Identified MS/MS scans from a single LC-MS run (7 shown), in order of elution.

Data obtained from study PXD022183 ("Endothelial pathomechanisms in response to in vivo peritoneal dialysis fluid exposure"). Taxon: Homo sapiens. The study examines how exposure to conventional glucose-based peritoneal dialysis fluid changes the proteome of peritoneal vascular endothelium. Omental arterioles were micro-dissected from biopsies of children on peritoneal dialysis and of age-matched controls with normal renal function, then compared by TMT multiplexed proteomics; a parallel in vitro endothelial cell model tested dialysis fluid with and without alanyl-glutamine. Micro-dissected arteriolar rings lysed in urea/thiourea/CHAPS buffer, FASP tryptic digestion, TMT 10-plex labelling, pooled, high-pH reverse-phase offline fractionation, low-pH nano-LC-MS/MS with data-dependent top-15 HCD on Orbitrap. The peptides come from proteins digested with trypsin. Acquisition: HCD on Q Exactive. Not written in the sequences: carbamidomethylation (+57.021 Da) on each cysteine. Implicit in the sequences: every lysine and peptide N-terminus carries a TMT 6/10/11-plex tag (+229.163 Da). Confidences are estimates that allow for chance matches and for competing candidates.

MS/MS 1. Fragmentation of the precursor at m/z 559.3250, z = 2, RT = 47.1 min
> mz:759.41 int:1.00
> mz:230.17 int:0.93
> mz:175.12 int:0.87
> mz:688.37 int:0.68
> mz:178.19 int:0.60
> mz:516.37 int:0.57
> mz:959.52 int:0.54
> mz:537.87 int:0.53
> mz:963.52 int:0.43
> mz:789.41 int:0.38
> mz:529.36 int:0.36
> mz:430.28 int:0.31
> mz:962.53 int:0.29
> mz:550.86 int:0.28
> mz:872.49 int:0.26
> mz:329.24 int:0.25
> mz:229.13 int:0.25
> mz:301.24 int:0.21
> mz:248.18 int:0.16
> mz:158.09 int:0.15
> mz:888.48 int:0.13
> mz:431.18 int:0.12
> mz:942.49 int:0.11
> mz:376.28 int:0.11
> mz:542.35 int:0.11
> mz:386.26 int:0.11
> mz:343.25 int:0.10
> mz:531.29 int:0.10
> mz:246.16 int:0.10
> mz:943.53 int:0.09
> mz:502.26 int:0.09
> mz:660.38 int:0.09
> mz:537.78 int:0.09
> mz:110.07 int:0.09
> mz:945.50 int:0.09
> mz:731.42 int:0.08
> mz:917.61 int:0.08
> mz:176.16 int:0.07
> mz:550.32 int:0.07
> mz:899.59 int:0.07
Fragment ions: 175.12: y1; 246.16: y2; 789.41: y7; 329.24: b1; 688.37: b4; 759.41: b5; 872.49: b6; 943.53: b7; 158.09: y1-NH3; 229.13: y2-NH3; 301.24: a1; 660.38: a4; 731.42: a5; 550.32: precursor-H2O^2; 431.18: int. TEEA; 230.17: cleaved tag
Best candidate: VTEEAIAR [firm, 98%]
Taxon: Homo sapiens
Stretches of unproven order: T2-E4

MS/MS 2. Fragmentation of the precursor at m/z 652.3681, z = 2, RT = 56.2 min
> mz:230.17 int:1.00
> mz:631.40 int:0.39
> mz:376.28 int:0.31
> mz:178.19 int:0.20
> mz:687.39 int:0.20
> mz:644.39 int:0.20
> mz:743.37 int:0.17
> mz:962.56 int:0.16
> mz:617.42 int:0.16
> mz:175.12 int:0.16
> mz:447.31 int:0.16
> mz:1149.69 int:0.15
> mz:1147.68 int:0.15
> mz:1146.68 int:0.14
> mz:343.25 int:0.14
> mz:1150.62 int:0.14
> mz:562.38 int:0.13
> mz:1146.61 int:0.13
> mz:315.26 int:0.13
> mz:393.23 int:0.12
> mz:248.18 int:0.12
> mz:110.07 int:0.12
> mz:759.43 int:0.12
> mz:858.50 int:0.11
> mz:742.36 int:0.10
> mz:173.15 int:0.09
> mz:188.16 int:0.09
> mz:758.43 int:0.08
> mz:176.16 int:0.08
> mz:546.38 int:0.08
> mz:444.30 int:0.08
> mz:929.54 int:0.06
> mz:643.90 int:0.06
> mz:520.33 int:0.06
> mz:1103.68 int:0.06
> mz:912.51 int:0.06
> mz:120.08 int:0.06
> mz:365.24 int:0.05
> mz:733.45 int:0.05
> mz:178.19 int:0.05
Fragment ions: 376.28: y1; 562.38: y3; 393.23: b1; 742.36: b4; 365.24: a1; 230.17: cleaved tag
Best candidate: YYADSVK [good, 90%]
Stretches of unproven order: Y2-D4, S5-V6
Further peaks fit a co-eluting peptide: LTQDAVAK (2+), giving 444.30: b2; 447.31: y2; 546.38: y3; 617.42: y4; 687.39: b4; 758.43: b5

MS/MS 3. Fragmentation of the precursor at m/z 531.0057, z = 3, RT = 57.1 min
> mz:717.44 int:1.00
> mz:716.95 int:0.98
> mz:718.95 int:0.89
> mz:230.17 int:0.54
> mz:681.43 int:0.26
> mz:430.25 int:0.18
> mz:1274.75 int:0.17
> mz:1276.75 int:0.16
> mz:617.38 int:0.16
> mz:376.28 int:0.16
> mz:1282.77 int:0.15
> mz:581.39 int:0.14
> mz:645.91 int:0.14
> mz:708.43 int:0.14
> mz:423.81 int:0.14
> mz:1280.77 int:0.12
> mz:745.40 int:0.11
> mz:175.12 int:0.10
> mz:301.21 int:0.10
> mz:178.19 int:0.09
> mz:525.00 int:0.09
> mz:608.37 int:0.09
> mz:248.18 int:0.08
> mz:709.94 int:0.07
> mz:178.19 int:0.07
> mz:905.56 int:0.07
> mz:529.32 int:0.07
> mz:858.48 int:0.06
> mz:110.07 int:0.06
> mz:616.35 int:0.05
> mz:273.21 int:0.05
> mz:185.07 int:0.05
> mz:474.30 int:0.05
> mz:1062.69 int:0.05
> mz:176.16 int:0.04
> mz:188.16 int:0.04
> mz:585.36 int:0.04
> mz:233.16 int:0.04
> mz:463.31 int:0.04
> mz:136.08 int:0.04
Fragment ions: 376.28: y1; 423.81: y3^2; 616.35: b4; 745.40: b5; 858.48: b6; 608.37: b7^2; 525.00: precursor-H2O^3; 230.17: cleaved tag
Best candidate: VTDAEIKK [good, 90%]
Taxon: Homo sapiens
Stretches of unproven order: V1-A4

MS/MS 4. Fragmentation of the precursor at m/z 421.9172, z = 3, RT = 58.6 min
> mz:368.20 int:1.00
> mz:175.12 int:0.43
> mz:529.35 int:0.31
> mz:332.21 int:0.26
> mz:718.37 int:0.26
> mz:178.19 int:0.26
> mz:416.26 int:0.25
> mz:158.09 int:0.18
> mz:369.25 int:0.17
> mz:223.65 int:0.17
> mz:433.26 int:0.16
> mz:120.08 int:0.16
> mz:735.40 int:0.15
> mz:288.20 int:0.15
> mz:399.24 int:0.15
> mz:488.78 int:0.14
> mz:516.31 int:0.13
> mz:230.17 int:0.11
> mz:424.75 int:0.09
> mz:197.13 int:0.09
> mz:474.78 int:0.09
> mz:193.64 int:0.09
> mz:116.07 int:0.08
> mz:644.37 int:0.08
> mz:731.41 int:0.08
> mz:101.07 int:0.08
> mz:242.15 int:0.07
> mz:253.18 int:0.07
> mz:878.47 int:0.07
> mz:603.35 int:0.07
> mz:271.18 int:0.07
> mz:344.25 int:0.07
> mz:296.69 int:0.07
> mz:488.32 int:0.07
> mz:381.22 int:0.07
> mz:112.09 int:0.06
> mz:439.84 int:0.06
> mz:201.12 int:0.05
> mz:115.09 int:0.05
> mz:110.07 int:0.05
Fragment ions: 175.12: y1; 288.20: y2; 416.26: y3; 529.35: y4; 644.37: y5; 731.41: y6; 878.47: y7; 193.64: b1^2; 735.40: b4; 368.20: b4^2; 424.75: b5^2; 488.78: b6^2; 158.09: y1-NH3; 271.18: y2-NH3; 399.24: y3-NH3; 516.31: b2-NH3; 603.35: b3-NH3; 718.37: b4-NH3; 242.15: int. IQ; 101.07: Imm-Q; 112.09: Imm-R-NH3; 120.08: Imm-F; 230.17: cleaved tag
Best candidate: RFSDIQIR [firm, 99%]
Taxon: Homo sapiens
Stretches of unproven order: none

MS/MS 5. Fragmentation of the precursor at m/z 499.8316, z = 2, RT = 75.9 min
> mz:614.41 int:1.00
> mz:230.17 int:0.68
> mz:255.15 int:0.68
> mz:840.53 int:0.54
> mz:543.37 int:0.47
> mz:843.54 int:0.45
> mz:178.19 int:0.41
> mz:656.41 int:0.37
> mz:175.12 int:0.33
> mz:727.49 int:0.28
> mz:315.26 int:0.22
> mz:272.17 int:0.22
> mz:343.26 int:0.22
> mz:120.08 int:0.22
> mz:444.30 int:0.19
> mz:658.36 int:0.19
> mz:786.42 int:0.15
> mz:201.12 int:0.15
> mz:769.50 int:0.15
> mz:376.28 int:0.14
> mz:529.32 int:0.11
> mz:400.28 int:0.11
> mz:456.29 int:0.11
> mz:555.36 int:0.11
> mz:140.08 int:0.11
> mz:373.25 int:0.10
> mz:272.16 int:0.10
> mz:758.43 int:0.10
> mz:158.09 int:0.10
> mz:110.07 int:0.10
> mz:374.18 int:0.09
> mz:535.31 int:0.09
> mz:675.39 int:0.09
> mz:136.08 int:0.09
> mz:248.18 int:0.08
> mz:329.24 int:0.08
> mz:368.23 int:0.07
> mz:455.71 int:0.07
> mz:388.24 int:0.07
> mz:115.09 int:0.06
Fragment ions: 175.12: y1; 272.17: y2; 456.29: y4; 555.36: y5; 656.41: y6; 343.26: b1; 444.30: b2; 543.37: b3; 614.41: b4; 727.49: b5; 158.09: y1-NH3; 255.15: y2-NH3; 368.23: y3-NH3; 315.26: a1; 201.12: int. TV; 272.16: int. TVA; 230.17: cleaved tag
Best candidate: ITVALPR [firm, 99%]
Taxon: Homo sapiens
Stretches of unproven order: none

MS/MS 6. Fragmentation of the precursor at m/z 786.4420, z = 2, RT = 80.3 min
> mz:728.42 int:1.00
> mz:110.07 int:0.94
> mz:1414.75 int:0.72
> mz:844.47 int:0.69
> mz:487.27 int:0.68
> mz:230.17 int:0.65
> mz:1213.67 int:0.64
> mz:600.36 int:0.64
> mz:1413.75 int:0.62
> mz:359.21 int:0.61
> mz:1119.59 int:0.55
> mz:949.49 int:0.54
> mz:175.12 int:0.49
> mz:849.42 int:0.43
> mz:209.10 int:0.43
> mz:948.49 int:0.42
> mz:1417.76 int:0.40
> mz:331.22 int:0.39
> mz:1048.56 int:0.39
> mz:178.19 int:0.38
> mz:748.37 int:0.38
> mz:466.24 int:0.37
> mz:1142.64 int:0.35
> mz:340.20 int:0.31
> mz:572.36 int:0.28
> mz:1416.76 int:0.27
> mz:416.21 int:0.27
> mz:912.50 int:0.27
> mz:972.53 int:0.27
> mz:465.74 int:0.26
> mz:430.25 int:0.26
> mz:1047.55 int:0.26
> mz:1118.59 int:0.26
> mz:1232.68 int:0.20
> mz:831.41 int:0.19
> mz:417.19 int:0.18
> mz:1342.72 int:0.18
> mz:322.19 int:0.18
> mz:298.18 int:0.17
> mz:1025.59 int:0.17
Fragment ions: 175.12: y1; 844.47: y7; 972.53: y8; 1142.64: y10; 1213.67: y11; 359.21: b1; 430.25: b2; 487.27: b3; 600.36: b4; 728.42: b5; 912.50: b7; 1025.59: b8; 416.21: y3-H2O; 417.19: y3-NH3; 331.22: a1; 572.36: a4; 298.18: int. PSL; 230.17: cleaved tag
Best candidate: EAGIQPSLLCVR [firm, 99%]
Taxon: Homo sapiens
Stretches of unproven order: P6-S7, L9-V11

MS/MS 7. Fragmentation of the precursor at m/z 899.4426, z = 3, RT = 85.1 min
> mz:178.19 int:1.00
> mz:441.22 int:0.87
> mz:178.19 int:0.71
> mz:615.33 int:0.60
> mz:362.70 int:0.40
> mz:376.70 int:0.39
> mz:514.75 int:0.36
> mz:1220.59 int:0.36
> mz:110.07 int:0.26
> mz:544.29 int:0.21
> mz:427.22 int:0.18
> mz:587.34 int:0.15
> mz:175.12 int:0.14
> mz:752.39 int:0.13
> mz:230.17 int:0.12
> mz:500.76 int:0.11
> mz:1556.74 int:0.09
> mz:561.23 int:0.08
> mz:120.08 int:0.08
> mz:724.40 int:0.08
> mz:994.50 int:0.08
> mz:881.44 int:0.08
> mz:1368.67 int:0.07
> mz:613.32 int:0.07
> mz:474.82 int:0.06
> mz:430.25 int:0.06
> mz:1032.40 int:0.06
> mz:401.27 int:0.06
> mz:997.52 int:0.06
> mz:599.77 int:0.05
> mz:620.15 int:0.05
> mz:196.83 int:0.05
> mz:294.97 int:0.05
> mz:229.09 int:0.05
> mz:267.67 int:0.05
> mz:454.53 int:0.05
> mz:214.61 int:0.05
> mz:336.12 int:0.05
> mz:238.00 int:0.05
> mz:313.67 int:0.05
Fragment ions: 175.12: y1; 994.50: y9; 1220.59: y11; 430.25: b2; 544.29: b3; 615.33: b4; 752.39: b5; 376.70: b5^2; 881.44: b6; 441.22: b6^2; 514.75: b7^2; 587.34: a4; 724.40: a5; 561.23: int. PEGYN; 110.07: Imm-H; 120.08: Imm-F; 230.17: cleaved tag
Best candidate: EANAHEFITSFPEGYNTVVGER [good, 90%]
Taxon: Homo sapiens
Stretches of unproven order: E1-A2, I8-F11, P12-E13, G14-E21